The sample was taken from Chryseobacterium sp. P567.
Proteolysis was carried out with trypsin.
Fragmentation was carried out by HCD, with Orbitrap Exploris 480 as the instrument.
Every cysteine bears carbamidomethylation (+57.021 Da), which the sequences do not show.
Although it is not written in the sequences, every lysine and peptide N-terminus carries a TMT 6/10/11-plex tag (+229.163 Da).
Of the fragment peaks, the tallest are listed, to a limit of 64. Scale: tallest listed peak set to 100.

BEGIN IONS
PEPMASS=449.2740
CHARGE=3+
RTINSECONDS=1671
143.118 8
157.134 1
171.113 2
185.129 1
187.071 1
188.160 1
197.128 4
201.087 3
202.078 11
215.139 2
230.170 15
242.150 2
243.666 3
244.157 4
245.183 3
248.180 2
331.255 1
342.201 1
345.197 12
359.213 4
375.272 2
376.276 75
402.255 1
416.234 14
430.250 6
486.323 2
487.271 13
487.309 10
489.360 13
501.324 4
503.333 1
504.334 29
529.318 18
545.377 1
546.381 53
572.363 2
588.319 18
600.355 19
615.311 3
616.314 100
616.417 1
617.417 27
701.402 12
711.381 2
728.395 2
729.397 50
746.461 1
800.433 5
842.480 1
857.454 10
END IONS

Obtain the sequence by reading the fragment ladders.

Neutral mass 1344.800 Da (precursor m/z 449.2740, 3+).

The y-ion series, read from the C-terminus, with a start of 19.018 (water plus a proton):
y1 376.276: +357.258 = K(+229.16)
y2 489.360: +113.084 = L/I
y3 546.381: +57.021 = G
y4 617.417: +71.036 = A
Between the last y ion and the whole peptide (MH+): 728.39 = a gap that this step does not resolve

b series | from N-terminus | start H+ (1.007):
b1 359.213: +358.206 = E with the terminal +229.16
b2 430.250: +71.037 = A
b3 487.271: +57.021 = G
b4 616.314: +129.043 = E
b5 729.397: +113.083 = L/I
b6 800.433: +71.036 = A
b7 857.454: +57.021 = G
The last b ion falls 470.34 short of MH+ minus water, which corresponds to possibly K(+229.16) + L/I (order not shown)

The peptide assignment is EAGEIAGLK, for which the calculated mass is 1344.802 Da. Caveat: nothing in these steps tells L from I.

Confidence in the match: 99%
Fragment matches: int(GL-28) (143.118); int(IA-28) (157.134); int(GL) (171.113); int(IA) (185.129); int(GE) (187.071); cleaved tag (230.170); int(IAG) (242.150); y2^2 (245.183); b1 (359.213); y1 (376.276); a2 (402.255); b2 (430.250); b3 (487.271); y2 (489.360); y3 (546.381); a4 (588.319); b4 (616.314); y4 (617.417); a5 (701.402); b5-18 (711.381); b5 (729.397); b6 (800.433); b7 (857.454)